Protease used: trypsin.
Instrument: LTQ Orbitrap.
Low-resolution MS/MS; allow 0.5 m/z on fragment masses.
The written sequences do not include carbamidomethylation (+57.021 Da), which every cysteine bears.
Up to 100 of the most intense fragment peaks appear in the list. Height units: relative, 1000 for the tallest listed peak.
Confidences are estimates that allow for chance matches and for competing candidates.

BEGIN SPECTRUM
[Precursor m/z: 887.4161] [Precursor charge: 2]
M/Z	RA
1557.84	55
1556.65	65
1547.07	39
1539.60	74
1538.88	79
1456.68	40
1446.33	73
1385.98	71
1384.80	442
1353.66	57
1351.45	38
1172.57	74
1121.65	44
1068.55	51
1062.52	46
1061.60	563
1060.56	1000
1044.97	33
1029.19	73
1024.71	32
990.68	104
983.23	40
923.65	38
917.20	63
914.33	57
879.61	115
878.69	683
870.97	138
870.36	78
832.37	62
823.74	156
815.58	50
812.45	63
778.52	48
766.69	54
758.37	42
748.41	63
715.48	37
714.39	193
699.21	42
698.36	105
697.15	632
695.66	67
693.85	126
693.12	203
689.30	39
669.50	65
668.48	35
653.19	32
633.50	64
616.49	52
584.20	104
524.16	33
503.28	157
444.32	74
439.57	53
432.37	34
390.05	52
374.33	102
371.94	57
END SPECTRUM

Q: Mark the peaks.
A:
m/z 374.33: y4
m/z 503.28: y5 +E
m/z 689.30: y7 +SV
m/z 1060.56: y10 +PNC
m/z 1384.80: y13 +PNI
m/z 693.12: y13^2
m/z 823.74: y15^2 +NM[Oxidation]
m/z 714.39: b6
m/z 1172.57: b10
m/z 1556.65: b14
m/z 832.37: y8-NH3
m/z 584.20: b5-NH3
m/z 1068.55: b9-NH3
m/z 1538.88: b14-H2O
m/z 878.69: precursor-H2O^2
m/z 715.48: b6 iso1
m/z 1061.60: y10 iso1
m/z 1385.98: y13 iso1
m/z 1557.84: b14 iso1

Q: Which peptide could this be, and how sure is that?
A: QNM[Oxidation]PNIPNCSVEGVAK [0.99]